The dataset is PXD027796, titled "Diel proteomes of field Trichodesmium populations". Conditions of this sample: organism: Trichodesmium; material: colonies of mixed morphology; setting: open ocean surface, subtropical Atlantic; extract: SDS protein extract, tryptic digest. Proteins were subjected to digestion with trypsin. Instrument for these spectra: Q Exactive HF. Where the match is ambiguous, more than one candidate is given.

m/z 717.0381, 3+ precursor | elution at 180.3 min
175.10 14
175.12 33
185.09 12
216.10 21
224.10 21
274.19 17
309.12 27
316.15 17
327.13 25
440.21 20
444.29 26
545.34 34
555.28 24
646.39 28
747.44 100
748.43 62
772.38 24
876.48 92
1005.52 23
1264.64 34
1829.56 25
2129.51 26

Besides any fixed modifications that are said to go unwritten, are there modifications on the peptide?
Negative.

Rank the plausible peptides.
QSQLSDLIGTTEETTTGIVR
Conf.: very high, 99%
Also possible: nothing close

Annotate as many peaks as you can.
y1 = 175.12 | y2 = 274.19 | y4 = 444.29 | y5 = 545.34 | y6 = 646.39 | y7 = 747.44 | y8 = 876.48 | y9 = 1005.52 | y12 = 1264.64 | b2 = 216.10 | b7 = 772.38 | b3-NH3 = 327.13 | b4-NH3 = 440.21 | internal LSD = 316.15